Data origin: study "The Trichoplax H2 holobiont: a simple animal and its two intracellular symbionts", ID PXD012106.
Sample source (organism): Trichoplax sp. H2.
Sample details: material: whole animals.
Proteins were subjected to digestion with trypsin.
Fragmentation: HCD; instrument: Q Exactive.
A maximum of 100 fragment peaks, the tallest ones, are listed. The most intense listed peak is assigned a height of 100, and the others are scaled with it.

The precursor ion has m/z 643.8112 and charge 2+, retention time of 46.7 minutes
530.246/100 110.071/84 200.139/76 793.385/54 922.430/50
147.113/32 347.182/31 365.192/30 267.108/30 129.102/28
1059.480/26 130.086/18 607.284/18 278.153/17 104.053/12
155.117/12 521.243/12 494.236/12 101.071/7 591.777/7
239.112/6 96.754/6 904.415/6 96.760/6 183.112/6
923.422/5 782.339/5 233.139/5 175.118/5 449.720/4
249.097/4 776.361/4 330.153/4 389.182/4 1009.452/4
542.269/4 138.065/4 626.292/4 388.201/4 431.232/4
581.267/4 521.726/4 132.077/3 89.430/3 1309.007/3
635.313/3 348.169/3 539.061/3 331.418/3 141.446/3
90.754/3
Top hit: NIHESVSNQMK (confidence 0.99)
PTMs: none | Precursor error: -0.5 ppm | Share of listed intensity explained: 86% | Backbone bonds with an ion: 7 of 10 | From protein: Protein kinase domain-containing protein (TRIADDRAFT_49758, B3RID6) | Residues the ladder does not order: N1-I2, S7-Q9
Fragment annotation:
147.113  y1
278.153  y2
607.284  y5
793.385  y7
922.430  y8
1059.480  y9
530.246  y9++
365.192  b3
494.236  b4
581.267  b5
129.102  y1-H2O
130.086  y1-NH3
388.201  y3-H2O
389.182  y3-NH3
776.361  y7-NH3
904.415  y8-H2O
521.243  y9-H2O++
347.182  b3-H2O
348.169  b3-NH3
200.139  a2
239.112  int HE-CO
249.097  int HE-H2O
267.108  int HE
101.071  imm(Q)
104.053  imm(M)
110.071  imm(H)